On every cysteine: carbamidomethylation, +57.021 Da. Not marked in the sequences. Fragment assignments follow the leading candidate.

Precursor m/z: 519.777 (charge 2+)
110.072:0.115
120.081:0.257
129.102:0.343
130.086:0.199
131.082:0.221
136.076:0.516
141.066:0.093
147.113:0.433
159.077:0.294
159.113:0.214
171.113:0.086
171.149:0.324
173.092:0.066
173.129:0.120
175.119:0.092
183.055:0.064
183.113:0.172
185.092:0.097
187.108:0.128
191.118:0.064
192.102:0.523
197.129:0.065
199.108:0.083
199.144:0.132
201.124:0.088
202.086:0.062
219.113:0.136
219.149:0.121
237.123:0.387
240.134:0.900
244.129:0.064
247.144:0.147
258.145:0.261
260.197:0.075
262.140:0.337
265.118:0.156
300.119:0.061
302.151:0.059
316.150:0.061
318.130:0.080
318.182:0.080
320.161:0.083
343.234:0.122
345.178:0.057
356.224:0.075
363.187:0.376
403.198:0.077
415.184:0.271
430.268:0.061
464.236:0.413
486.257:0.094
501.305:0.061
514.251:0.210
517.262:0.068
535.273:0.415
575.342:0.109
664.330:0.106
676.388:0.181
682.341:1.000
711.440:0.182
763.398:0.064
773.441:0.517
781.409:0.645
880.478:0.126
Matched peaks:
y(6): 682.341
b(3)-H2O: 240.134
y(7): 781.409
y(1): 147.113
y(5): 535.273
y(4): 464.236
y(3): 363.187
y(1)-H2O: 129.102
y(2): 262.140
int VV-CO: 171.149
b(2): 159.077
b(3): 258.145
F immonium: 120.081
a(2): 131.082
int SV-CO: 159.113
y(1)-NH3: 130.086
int VF: 247.144
int FA: 219.113
int VV: 199.144
int SV: 187.108
y(8): 880.478
int VF-CO: 219.149
y(6)-H2O: 664.330
b(2)-H2O: 141.066
int FAT: 320.161
int VFA: 318.182
int TTD: 318.130
y(5)-H2O: 517.262
int AT: 173.092
y(2)-H2O: 244.129
y(7)-H2O: 763.398
int FA-CO: 191.118
int TTD-H2O: 300.119
int FAT-H2O: 302.151
y(3)-H2O: 345.178
Proposed peptide: ASVVFATTDK
Assignment confidence: confident, 99%
Formula: C46H75N11O16; Monoisotopic mass: 1037.5393 Da; Matched intensity: 64%; Cleavages seen: 8 of 9; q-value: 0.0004; Precursor neutral mass: 1037.539 Da

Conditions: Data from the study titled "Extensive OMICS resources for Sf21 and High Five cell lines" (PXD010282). Species listed for the study: Spodoptera frugiperda and Trichoplusia ni. Proteins were subjected to digestion with trypsin. Peaks come from MaxQuant's processed lists, in which most multiply charged fragments are given as 1+.